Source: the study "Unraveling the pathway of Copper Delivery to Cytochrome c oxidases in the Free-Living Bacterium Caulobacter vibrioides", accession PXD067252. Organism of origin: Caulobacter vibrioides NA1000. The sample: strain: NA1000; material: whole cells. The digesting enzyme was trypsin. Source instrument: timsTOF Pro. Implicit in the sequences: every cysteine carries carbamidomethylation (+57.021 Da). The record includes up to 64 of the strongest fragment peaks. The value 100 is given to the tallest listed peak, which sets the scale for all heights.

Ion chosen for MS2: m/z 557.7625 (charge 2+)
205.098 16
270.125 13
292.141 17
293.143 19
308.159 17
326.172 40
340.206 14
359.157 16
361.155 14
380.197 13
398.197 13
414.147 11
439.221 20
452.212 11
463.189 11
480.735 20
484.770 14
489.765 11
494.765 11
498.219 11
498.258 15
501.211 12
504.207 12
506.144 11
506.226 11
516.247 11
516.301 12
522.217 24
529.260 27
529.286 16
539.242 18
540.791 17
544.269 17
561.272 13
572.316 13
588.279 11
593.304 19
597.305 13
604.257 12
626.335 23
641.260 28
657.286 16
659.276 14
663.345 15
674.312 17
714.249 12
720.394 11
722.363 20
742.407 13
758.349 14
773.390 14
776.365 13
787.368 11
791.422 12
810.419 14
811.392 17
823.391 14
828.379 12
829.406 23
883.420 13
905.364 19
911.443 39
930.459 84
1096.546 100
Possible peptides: not identified